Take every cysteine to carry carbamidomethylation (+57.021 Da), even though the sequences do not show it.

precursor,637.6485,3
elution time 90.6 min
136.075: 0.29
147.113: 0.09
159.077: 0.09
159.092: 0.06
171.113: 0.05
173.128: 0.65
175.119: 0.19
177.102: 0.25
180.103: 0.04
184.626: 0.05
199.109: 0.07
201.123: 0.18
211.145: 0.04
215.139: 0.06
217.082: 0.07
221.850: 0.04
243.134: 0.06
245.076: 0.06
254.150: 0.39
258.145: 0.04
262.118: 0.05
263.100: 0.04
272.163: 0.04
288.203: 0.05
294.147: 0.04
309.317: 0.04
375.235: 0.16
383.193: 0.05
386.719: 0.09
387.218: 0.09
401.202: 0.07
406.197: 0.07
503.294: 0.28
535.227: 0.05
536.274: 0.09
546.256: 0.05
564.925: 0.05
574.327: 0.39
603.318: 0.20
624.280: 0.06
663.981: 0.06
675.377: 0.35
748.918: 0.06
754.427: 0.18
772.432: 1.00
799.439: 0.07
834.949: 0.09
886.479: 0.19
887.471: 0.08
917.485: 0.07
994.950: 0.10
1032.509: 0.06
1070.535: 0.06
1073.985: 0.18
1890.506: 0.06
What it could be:
  GTLEYLM(+15.99)SNNPTAQSLR (confidence 99%)
Elemental formula: C80H131N23O29S
Precursor mass error: +1.7 ppm
Explained intensity: 69%
Cleavages seen: 11 of 16
From protein: Cytosolic carboxypeptidase 1 (AGTPBP1, Q9UPW5)
Position in protein: 932-948
Order not shown by the fragments: G1-T2, Y5-N9
Matched peaks: imm. Y (136.075) | b2 (159.077) | int(PT-CO) (171.113) | int(SL-CO) (173.128) | y1 (175.119) | int(PT) (199.109) | int(SL) (201.123) | int(TL) (215.139) | int(LE) (243.134) | b3-H2O (254.150) | b3 (272.163) | y2 (288.203) | y3 (375.235) | b4-H2O (383.193) | y7++ (386.719) | b4 (401.202) | int(LEY) (406.197) | y4 (503.294) | b5-H2O (546.256) | y5 (574.327) | y6 (675.377) | y7-H2O (754.427) | y7 (772.432) | y8 (886.479) | y10-NH3 (1070.535)

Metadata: Source organism: Homo sapiens. Experimental condition: strain: HEK293T; material: cells. Protein digestion was performed with trypsin. Fragmentation: HCD.